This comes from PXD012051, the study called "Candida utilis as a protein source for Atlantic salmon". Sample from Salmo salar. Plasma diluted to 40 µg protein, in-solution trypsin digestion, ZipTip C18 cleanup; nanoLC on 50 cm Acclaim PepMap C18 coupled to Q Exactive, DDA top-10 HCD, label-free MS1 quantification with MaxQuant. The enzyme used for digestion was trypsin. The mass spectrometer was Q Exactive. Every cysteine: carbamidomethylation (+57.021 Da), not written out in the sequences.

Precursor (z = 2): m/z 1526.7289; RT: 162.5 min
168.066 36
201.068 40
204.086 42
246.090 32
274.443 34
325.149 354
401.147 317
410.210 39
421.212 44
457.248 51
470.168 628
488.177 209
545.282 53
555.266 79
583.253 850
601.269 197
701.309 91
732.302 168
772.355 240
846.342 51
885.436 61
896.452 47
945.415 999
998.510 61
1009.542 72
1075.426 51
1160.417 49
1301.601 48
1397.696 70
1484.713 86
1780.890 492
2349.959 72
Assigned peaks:
945.415  b(9)-NH3
1780.890  y(17)
401.147  b(4)-NH3
772.355  y(6)
488.177  b(5)-NH3
601.269  b(6)-NH3
732.302  b(7)-NH3
701.309  y(5)
1484.713  y(13)
1397.696  y(12)
885.436  y(7)
998.510  y(8)
846.342  b(8)-NH3
457.248  y(3)
410.210  internal VFY
246.090  internal MN
Peptide call: QSAMSIMNVFYPAGASGLNDLIADEYFK (probable, 90%)
Modified residues: none | Elemental formula: C137H206N32O43S2 | Share of listed intensity explained: 56% | Bond coverage: 8 of 27